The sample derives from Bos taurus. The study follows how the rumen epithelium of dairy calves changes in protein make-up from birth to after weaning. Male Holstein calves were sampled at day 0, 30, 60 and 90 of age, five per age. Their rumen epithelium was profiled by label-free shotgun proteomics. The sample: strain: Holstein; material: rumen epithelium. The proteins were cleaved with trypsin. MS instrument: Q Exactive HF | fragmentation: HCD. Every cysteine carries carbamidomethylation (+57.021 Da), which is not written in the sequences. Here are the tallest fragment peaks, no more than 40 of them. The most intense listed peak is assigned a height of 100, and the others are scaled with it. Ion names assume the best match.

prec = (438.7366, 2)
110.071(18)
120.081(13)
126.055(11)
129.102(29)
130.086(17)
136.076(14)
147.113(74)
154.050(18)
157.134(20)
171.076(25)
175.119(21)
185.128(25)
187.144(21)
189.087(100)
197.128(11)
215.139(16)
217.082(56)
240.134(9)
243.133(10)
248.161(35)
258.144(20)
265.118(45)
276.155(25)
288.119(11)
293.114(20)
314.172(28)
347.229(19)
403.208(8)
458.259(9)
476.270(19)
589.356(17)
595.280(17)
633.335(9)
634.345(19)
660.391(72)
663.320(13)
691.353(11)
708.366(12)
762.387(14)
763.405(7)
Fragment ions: 129.102: y1-H2O; 130.086: y1-NH3; 147.113: y1; 157.134: int AL-CO; 185.128: int AL; 189.087: a2; 215.139: int LE-CO; 217.082: b2; 243.133: int LE; 248.161: y2; 288.119: b3; 314.172: int EAL; 347.229: y3; 458.259: y4-H2O; 476.270: y4; 589.356: y5; 660.391: y6
Top candidate: SEALEVTK
Conf.: 0.99
Molecular formula: C37H65N9O15
Calculated mass: 875.4600 Da
Error: -1.6 ppm
Intensity explained: 59%
Neutral mass: 875.459 Da
Order not fixed by the main ion series: S1-E2